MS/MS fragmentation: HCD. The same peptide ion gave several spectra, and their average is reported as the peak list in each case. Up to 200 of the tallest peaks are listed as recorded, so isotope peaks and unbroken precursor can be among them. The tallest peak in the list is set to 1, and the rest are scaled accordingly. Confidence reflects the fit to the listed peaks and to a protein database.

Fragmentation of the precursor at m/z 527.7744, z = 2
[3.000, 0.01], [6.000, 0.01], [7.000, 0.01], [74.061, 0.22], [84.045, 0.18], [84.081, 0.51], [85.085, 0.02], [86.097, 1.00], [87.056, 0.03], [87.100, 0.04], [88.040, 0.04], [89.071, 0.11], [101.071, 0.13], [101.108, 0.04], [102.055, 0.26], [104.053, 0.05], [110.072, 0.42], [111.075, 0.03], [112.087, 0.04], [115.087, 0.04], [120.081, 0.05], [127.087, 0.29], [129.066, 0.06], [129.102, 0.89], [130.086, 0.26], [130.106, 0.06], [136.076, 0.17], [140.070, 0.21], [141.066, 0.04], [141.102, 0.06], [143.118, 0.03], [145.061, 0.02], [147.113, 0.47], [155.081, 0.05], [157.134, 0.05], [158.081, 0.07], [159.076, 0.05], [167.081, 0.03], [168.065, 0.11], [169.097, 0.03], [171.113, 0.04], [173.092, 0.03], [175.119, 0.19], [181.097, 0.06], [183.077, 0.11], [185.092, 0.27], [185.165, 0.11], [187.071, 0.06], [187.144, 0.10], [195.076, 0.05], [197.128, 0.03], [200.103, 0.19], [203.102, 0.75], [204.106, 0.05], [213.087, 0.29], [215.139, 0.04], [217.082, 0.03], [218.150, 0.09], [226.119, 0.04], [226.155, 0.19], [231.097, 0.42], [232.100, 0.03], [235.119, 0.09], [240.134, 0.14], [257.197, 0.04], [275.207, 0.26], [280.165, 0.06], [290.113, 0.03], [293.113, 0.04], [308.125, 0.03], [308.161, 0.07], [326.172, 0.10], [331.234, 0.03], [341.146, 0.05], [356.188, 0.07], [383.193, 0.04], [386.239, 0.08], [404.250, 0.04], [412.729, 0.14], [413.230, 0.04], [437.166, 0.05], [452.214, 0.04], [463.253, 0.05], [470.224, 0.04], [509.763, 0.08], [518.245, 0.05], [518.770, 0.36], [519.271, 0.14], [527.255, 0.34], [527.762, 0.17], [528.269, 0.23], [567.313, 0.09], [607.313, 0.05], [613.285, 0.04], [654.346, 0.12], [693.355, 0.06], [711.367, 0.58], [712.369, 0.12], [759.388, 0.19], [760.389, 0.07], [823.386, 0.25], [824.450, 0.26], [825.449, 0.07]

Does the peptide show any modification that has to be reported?
The answer is no.

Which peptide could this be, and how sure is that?
ETLGSYEKK
Estimated probability: 99%

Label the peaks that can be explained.
y1 = 147.113, y2 = 275.207, y3 = 404.250, y4 = 567.313, y5 = 654.346, y6 = 711.367, y6^2 = 356.188, y7 = 824.450, y7^2 = 412.729, y8^2 = 463.253, b2 = 231.097, y1-H2O = 129.102, y1-NH3 = 130.086, y2-H2O = 257.197, y3-H2O = 386.239, y6-H2O = 693.355, b2-H2O = 213.087, b3-H2O = 326.172, b4-H2O = 383.193, b5-H2O = 470.224, a1 = 102.055, a2 = 203.102, prec-H2O^2 = 518.770, int. LG-CO = 143.118, int. GS = 145.061, int. LG = 171.113, int. TL-CO = 187.144, int. TL-H2O = 197.128, int. TL = 215.139, int. GSY-H2O = 290.113, int. YE = 293.113, int. GSY = 308.125, int. GSYE = 437.166, imm T = 74.061, imm E-H2O = 84.045, imm K-NH3 = 84.081, imm L/I = 86.097, imm K = 101.108, imm Y = 136.076, imm K-NH3 13C = 85.085, imm L/I 13C = 87.100, y1-H2O 13C = 130.106, a2 13C = 204.106, b2 13C = 232.100, y7^2 13C = 413.230, prec-H2O^2 13C = 519.271, y6 13C = 712.369, y7 13C = 825.449

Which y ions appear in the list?
y1, y2, y3, y4, y5, y6, y7 and y8.

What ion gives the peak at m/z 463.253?
The signal at m/z 463.253 corresponds to y8^2, namely the last 8 residues (TLGSYEKK), charge 2+.

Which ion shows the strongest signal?
The identity of the m/z 86.097 peak is imm L/I: the immonium ion of leucine or isoleucine.

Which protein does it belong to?
Putative glycosyltransferase WbbK (wbbK, P37751), residues 310 to 318.